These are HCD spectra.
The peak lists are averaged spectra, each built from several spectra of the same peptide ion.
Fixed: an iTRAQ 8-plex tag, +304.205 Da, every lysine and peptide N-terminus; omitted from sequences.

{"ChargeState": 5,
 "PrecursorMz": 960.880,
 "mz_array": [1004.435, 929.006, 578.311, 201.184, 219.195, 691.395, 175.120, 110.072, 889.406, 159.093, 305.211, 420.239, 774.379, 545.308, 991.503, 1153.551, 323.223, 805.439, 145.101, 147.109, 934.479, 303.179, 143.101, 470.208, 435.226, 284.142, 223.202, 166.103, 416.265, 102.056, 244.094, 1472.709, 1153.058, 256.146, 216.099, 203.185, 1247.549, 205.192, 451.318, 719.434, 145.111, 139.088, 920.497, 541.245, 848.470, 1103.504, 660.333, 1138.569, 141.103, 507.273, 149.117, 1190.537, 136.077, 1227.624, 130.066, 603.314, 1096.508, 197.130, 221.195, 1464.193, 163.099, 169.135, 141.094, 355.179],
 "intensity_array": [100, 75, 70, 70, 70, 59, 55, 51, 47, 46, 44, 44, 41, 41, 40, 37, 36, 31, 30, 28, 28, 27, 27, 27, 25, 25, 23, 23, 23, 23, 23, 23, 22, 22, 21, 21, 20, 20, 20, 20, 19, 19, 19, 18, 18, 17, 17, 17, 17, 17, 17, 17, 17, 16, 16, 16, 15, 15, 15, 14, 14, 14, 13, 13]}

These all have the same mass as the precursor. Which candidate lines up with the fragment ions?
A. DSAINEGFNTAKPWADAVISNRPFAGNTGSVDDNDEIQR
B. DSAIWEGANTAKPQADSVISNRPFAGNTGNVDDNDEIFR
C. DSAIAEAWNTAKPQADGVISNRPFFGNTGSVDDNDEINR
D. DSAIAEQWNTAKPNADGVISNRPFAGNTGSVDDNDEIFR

A. The counts of b and y ions that match are 23 for A, 5 for B, 5 for C and 6 for D.

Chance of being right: 99%
Interpreted peaks: [(102.056, "immonium E"), (159.093, "immonium W"), (175.120, "y1"), (216.099, "int. NT"), (244.094, "int. NE"), (256.146, "int. PW-CO"), (284.142, "int. PW"), (303.179, "y2"), (305.211, "tag ion"), (355.179, "int. PWA"), (416.265, "y3"), (420.239, "b1"), (470.208, "int. PWAD"), (507.273, "b2"), (541.245, "int. PWADA"), (545.308, "y4"), (578.311, "b3"), (660.333, "y5"), (691.395, "b4"), (719.434, "int. NTAK"), (774.379, "y6"), (805.439, "b5"), (889.406, "y7"), (920.497, "b12-NH3²⁺"), (929.006, "b12²⁺"), (934.479, "b6"), (991.503, "b7"), (1004.435, "y8"), (1096.508, "y20²⁺"), (1103.504, "y9"), (1138.569, "b8"), (1153.058, "y21²⁺"), (1153.551, "y21²⁺ M+1"), (1190.537, "y10"), (1247.549, "y11"), (1464.193, "y27-NH3²⁺"), (1472.709, "y27²⁺")]